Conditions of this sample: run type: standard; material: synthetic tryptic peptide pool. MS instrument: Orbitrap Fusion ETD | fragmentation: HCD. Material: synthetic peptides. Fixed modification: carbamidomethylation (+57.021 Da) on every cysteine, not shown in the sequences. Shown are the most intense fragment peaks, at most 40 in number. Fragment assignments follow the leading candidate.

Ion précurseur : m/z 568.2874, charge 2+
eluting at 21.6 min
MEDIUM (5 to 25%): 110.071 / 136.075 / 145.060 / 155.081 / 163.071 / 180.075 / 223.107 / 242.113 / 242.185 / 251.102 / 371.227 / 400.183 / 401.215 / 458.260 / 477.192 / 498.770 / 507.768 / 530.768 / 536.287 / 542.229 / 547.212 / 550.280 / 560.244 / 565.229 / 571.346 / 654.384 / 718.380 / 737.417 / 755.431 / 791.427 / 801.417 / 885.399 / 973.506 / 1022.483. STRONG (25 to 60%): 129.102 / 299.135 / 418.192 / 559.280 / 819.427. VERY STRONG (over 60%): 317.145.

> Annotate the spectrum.
163.071  y2 +SG
317.145  y4 +PG
418.192  y5 +T
565.229  y6 +M(ox)
1022.483  y10
242.185  b2 +LK
371.227  b3 +E
458.260  b4 +S
571.346  b5 +L
718.380  b6 +M(ox)
819.427  b7 +T
973.506  b9 +PG
530.768  b10++ +S
145.060  y2-H2O
299.135  y4-H2O
400.183  y5-H2O
547.212  y6-H2O
654.384  b6-CH4SO
755.431  b7-CH4SO
801.417  b7-H2O
401.215  b7-H2O++
791.427  a7
536.287  prec-CH4SO++
559.280  prec-H2O++
155.081  internal PG
242.113  internal PGS

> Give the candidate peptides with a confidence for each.
LKESLM(ox)TPGSG, 0.99

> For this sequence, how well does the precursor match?
Calculated m/z 568.2868 implies an error of +1.0 ppm.

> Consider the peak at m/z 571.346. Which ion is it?
The peak at m/z 571.346 is assigned to b5, which represents the first 5 residues (LKESL), charge 1+.

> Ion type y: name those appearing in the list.
y2, y4, y5, y6 and y10.

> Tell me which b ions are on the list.
b2, b3, b4, b5, b6, b7, b9 and b10.